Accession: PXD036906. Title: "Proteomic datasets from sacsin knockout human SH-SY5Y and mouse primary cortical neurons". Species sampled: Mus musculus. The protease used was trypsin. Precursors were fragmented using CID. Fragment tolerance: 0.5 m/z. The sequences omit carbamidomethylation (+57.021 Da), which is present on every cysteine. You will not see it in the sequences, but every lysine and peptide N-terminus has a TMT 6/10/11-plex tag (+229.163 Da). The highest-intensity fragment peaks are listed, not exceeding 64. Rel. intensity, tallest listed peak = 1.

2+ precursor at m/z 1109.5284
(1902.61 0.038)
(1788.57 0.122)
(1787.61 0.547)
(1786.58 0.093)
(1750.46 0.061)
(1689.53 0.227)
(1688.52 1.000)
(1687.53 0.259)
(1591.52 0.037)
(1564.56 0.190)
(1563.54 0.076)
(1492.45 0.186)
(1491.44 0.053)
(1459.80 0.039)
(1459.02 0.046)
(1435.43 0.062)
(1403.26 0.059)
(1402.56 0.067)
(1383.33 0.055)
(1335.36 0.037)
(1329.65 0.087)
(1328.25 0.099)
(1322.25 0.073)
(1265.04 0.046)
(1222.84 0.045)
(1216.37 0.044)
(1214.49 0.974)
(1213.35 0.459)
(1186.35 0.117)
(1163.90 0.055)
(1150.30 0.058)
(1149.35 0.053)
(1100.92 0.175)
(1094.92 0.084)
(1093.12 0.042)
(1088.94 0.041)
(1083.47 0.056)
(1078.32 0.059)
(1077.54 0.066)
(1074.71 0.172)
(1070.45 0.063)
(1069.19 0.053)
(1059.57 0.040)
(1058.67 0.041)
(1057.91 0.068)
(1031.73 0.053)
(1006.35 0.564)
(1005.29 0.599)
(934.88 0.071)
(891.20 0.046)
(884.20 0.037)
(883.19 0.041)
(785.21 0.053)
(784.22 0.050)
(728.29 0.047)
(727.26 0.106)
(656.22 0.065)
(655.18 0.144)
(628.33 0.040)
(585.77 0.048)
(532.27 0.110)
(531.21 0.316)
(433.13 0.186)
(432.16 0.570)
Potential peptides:
#1 SDVPVYDGSWVEWYMR | confident, 99%
Modifications: only the fixed ones
Backbone bonds with an ion: 10 of 15
Organism: Mus musculus
Precursor neutral mass: 2217.042 Da
Order not shown by the fragments: S1-D2, G8-S9, W13-R16
Fragment annotation: 1005.29 is b7, 432.16 is b2, 1213.35 is y9, 531.21 is b3, 1687.53 is y13, 433.13 is b2 isotope, 655.18 is y4, 532.27 is b3 isotope, 727.26 is b5, 1328.25 is y10, 1786.58 is y14, 1563.54 is b12, 656.22 is y4 isotope, 1149.35 is b9, 1069.19 is y7, 1491.44 is y11, 784.22 is y5, 728.29 is b5 isotope, 883.19 is y6, 628.33 is b4, 1335.36 is b10